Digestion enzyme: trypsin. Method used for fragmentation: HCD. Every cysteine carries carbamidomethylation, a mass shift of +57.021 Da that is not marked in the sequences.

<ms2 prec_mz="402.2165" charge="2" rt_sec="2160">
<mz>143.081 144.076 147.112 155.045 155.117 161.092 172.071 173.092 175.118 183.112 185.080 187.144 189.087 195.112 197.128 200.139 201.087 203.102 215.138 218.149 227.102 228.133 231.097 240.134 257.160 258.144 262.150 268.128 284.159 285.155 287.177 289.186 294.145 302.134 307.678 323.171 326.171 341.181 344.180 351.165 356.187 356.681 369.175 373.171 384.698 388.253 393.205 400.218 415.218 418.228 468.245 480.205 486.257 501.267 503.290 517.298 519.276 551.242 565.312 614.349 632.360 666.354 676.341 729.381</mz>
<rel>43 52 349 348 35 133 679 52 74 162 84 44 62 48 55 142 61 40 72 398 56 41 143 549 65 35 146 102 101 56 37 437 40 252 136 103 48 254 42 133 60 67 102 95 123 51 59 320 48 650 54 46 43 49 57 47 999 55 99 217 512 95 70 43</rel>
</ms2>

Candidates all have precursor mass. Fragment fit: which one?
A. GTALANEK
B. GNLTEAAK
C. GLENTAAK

(B)

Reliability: 99%
Peak annotations:
* 143.081 = int AA
* 144.076 = a2
* 147.112 = y1
* 155.045 = b2-NH3
* 172.071 = b2
* 173.092 = int EA-CO
* 187.144 = int LT-CO
* 197.128 = int LT-H2O
* 200.139 = y2-H2O
* 201.087 = int EA
* 203.102 = int TE-CO
* 215.138 = int LT
* 218.149 = y2
* 228.133 = int NL
* 231.097 = int TE
* 257.160 = a3
* 268.128 = b3-NH3
* 285.155 = b3
* 289.186 = y3
* 302.134 = int TEA
* 307.678 = y6-H2O++
* 326.171 = int LTE-H2O
* 344.180 = int LTE
* 369.175 = b4-NH3
* 373.171 = int TEAA
* 400.218 = y4-H2O
* 415.218 = int LTEA
* 418.228 = y4
* 501.267 = y5-H2O
* 519.276 = y5
* 614.349 = y6-H2O
* 632.360 = y6
* 729.381 = y7-NH3